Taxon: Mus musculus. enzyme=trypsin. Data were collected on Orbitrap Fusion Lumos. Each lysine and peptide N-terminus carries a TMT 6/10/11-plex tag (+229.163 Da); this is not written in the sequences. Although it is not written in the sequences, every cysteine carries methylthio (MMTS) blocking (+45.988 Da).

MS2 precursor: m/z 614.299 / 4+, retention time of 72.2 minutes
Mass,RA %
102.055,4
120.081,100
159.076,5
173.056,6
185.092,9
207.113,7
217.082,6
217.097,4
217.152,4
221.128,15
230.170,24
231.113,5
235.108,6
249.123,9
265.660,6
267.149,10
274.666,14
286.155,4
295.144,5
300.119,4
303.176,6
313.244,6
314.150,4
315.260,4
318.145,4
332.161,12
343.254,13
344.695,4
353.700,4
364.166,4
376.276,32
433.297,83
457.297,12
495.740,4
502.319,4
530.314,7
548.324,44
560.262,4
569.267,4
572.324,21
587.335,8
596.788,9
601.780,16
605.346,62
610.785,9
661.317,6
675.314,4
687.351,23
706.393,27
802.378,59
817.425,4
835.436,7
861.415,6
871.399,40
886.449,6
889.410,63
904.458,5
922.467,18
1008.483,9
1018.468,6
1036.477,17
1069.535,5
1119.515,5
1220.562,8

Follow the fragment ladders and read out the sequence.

Precursor neutral mass is 2453.167 Da (m/z 614.299, charge state 4+).

y series | from C-terminus | start H2O + H+ (19.018):
y1 376.276: +357.258 = K(+229.16)
y2 433.297: +57.021 = G
y3 548.324: +115.027 = a mass that would fit D
y4 605.346: +57.022 = G
y5 706.393: +101.047 = T
y6 835.436: +129.043 = E
y7 922.467: +87.031 = S
y8 1069.535: +147.068 = F
Last y ion to whole peptide (MH+): 1384.64 = an unassigned stretch

In the b series, reading runs from the N-terminus and begins at a proton (1.007):
b1 343.254: +342.247 = L/I with the terminal +229.16
b2 457.297: +114.043 = N
b3 572.324: +115.027 = D
b4 687.351: +115.027 = D
b5 802.378: +115.027 = D
b6 889.410: +87.032 = S
b7 1036.477: +147.067 = F

Between the cleavages of b 1036.477 and y 1069.535, by the precursor mass: 349.17 = an unassigned stretch

Sequence with mass gaps: LNDDDSF<349.17>FSETG<115.027>GK. L stands for leucine or isoleucine, which have the same mass.

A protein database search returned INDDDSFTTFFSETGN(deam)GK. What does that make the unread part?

TTF accounts for the 349.17 gap (calc. 349.164).
N(deam) accounts for the 115.027 gap (calc. 115.027).
Whole peptide: calculated 2453.164 Da, measured 2453.167.

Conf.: high
Ion assignments: 102.055 is immonium E | 120.081 is immonium F | 159.076 is int TG | 173.056 is int GN(deam) | 207.113 is int SF-CO | 217.082 is int SE | 217.097 is int SF-H2O | 217.152 is y2 2+ | 221.128 is int FT-CO | 230.170 is cleaved tag | 231.113 is int FT-H2O | 235.108 is int SF | 249.123 is int FT | 267.149 is int FF-CO | 274.666 is y3 2+ | 295.144 is int FF | 303.176 is y4 2+ | 315.260 is a1 | 343.254 is b1 | 344.695 is y5-H2O 2+ | 353.700 is y5 2+ | 376.276 is y1 | 433.297 is y2 | 457.297 is b2 | 530.314 is y3-H2O | 548.324 is y3 | 572.324 is b3 | 587.335 is y4-H2O | 605.346 is y4 | 687.351 is b4 | 706.393 is y5 | 802.378 is b5 | 817.425 is y6-H2O | 835.436 is y6 | 861.415 is a6 | 871.399 is b6-H2O | 889.410 is b6 | 904.458 is y7-H2O | 922.467 is y7 | 1008.483 is a7 | 1018.468 is b7-H2O | 1036.477 is b7 | 1069.535 is y8 | 1119.515 is b8-H2O | 1220.562 is b9-H2O